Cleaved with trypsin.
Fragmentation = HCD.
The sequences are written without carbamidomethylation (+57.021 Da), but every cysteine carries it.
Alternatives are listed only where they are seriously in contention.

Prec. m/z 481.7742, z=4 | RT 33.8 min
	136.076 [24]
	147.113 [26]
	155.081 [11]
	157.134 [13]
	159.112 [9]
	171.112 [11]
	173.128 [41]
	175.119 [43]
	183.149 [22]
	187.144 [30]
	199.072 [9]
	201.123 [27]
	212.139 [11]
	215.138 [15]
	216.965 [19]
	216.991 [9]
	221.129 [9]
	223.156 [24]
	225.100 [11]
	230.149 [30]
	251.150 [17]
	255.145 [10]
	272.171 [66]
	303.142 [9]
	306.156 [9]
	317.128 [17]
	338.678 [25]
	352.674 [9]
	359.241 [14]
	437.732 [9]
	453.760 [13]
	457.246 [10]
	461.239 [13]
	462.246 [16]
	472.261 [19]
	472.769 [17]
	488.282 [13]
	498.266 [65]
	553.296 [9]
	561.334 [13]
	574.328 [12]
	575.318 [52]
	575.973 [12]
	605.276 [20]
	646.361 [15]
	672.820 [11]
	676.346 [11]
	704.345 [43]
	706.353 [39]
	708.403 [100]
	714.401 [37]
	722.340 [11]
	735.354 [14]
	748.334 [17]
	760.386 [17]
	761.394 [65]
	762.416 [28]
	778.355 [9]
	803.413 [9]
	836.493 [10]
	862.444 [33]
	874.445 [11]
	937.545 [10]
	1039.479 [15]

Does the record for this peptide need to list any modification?
No, there is none to report.

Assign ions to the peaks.
175.119 = y1 +R, 272.171 = y2 +P, 498.266 = y4 +PE, 708.403 = y6 +PI, 836.493 = y7 +K, 937.545 = y8 +T, 561.334 = y10++ +AL, 605.276 = b6, 303.142 = b6++, 704.345 = b7 +V, 352.674 = b7++, 803.413 = b8 +V, 874.445 = b9 +A, 437.732 = b9++, 255.145 = y2-NH3, 306.156 = b3-H2O, 159.112 = a2, 676.346 = a7

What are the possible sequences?
VSHHSGVVALTKPIPEPR
Posterior probability: 99%
Alternatives: none

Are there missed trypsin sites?
None.

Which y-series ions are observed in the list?
y1, y2, y4, y6, y7, y8 and y10.

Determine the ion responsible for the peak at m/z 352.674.
The signal at m/z 352.674 corresponds to b7++, namely the first 7 residues (VSHHSGV), charge 2+.